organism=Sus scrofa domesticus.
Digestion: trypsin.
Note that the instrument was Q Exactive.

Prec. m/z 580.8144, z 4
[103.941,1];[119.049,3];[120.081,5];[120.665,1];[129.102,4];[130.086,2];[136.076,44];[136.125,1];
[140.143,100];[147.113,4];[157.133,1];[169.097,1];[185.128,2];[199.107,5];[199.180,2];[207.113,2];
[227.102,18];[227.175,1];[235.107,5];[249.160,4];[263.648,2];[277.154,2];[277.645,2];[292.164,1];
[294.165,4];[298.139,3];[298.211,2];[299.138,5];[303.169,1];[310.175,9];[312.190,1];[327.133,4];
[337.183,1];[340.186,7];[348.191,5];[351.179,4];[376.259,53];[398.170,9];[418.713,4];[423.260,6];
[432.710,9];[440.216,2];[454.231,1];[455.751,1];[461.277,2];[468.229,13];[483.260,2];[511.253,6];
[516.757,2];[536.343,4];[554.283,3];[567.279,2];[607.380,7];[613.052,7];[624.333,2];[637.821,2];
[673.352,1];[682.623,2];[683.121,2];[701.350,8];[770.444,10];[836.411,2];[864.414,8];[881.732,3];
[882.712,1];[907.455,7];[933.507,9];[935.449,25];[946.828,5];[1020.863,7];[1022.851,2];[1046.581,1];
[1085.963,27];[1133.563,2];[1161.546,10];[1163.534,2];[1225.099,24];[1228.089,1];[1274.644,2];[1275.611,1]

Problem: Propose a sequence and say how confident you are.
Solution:
* RHPYFYAPELLYYAIIYK (0.90)

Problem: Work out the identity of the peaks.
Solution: y1 147.113, y2 310.175, y3 423.260, y4 536.343, y5 607.380, y6 770.444, y7 933.507, y8 1046.581, b2 294.165, b4 554.283, b4++ 277.645, b5 701.350, b5++ 351.179, b6 864.414, b6++ 432.710, b7 935.449, b7++ 468.229, b8++ 516.757, b9 1161.546, b10++ 637.821, y1-H2O 129.102, y1-NH3 130.086, y2-H2O 292.164, a5 673.352, a7 907.455, internal APE 298.139, internal AII 298.211, internal PEL 340.186, internal YAI 348.191, internal YYA 398.170, internal LYY 440.216, internal YAII 461.277, internal LYYA 511.253, imm. F 120.081, imm. Y 136.076